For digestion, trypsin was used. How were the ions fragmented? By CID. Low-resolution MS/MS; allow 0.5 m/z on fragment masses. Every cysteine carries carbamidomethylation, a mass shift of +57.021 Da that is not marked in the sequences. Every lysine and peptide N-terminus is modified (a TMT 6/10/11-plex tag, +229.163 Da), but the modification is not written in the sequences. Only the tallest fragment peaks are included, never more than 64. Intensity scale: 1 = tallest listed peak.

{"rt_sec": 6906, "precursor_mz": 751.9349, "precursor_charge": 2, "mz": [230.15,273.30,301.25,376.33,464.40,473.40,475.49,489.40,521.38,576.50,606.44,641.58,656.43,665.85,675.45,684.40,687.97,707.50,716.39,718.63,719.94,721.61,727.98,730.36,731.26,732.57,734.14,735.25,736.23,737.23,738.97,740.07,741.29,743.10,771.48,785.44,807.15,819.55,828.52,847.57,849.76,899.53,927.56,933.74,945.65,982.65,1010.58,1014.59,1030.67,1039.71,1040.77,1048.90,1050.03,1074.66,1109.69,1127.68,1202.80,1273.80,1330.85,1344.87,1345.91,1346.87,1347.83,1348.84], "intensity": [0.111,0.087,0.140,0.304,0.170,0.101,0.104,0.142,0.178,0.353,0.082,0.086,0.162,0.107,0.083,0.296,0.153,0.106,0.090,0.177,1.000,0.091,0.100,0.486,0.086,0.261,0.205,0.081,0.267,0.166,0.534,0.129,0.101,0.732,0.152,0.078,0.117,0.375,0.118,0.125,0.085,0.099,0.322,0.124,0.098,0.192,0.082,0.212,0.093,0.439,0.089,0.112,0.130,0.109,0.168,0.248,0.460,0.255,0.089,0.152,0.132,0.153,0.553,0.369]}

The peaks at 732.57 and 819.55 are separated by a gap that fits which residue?
With a residue mass of 87.03, serine (S) matches the gap of 86.98.

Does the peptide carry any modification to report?
None to report.

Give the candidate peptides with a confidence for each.
1) AYGYSGVSLK, 0.99

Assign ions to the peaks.
y1	376.33
y2	489.40
y3	576.50
y4	675.45
y5	732.57
y6	819.55
y7	982.65
y8	1039.71
y9	1202.80
b1	301.25
b2	464.40
b3	521.38
b4	684.40
b5	771.48
b6	828.52
b7	927.56
b8	1014.59
b9	1127.68
b9-H2O	1109.69
a1	273.30
a4	656.43
a7	899.53
precursor-H2O 2+	743.10
y8 iso1	1040.77

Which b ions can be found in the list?
b1, b2, b3, b4, b5, b6, b7, b8 and b9.

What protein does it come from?
Thrombospondin-2 (Thbs2, Q03350), residues 1057 to 1066.

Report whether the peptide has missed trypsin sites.
Zero.